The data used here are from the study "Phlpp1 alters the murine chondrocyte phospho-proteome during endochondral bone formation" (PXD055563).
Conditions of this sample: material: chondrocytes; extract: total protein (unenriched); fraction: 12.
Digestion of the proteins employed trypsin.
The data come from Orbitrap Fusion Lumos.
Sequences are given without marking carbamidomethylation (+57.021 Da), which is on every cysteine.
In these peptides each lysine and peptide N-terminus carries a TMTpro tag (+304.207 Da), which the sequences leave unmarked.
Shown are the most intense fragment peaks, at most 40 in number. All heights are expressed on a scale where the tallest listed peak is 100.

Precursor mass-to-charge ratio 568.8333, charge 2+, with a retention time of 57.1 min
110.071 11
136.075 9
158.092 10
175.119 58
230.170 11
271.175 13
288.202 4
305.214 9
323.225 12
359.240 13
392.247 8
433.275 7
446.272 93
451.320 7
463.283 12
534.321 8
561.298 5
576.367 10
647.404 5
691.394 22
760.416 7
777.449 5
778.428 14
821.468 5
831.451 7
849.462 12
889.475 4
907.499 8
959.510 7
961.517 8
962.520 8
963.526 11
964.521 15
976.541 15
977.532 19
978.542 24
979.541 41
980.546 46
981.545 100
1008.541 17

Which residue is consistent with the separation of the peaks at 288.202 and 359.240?
The gap comes to 71.038. The residue that fits is alanine (A), residue mass 71.037.

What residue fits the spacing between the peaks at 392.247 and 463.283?
Gap: 71.036 | Match: alanine (A) | Residue mass: 71.037

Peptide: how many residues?
8 residues in total.

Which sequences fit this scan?
SALDSAIR - 0.99

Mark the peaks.
158.09: y1-NH3; 175.12: y1; 271.18: y2-NH3; 288.20: y2; 305.21: cleaved tag; 359.24: y3; 392.25: b1; 446.27: y4; 463.28: b2; 561.30: y5; 576.37: b3; 691.39: b4; 760.42: b5-H2O; 778.43: b5; 821.47: a6; 831.45: b6-H2O; 849.46: b6

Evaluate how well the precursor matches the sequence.
The error is -0.1 ppm relative to the theoretical m/z of 568.8334.

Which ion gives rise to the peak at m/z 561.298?
m/z 561.298 represents y5, namely the last 5 residues (DSAIR), charge 1+.

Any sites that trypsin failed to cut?
Zero missed sites.

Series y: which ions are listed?
y1, y2, y3, y4 and y5.